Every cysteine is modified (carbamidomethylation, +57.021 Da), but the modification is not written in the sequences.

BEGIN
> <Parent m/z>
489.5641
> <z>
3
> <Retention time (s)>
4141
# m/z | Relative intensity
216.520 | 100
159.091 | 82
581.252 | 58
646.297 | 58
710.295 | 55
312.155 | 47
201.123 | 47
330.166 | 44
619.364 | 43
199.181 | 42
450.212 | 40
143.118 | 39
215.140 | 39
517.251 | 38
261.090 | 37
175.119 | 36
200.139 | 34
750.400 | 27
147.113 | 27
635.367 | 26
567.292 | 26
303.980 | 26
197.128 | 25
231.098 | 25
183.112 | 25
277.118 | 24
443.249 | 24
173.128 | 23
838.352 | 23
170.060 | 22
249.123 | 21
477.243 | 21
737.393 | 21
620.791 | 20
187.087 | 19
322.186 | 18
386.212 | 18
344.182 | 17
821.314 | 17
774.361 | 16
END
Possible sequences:
- VTEIWQEMM(ox)QR, 0.98
Mods: oxidation on M9; Molecular formula: C62H99N17O20S2; Calculated monoisotopic mass: 1465.6694 Da; Bonds covered: 8 of 10; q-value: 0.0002; Neutral mass: 1465.670 Da; Residues whose order the peaks leave open: V1-T2, M9-Q10
Matched peaks:
- 159.091: immonium W
- 173.128: a2
- 175.119: y1
- 183.112: b2-H2O
- 201.123: b2
- 312.155: b3-H2O
- 330.166: b3
- 344.182: internal TEI
- 386.212: y3-CH4SO
- 443.249: b4
- 450.212: y3
- 517.251: y4-CH4SO
- 581.252: y4
- 646.297: y5-CH4SO
- 710.295: y5
- 838.352: y6

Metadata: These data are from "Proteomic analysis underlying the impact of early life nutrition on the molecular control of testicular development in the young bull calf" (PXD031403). The sample is from Bos taurus. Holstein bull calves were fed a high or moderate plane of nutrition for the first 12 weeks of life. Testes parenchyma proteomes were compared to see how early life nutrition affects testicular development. Experimental condition: material: testes parenchyma. Digestion of the proteins employed trypsin. Peptides were fragmented with HCD and the spectra were recorded on Q Exactive.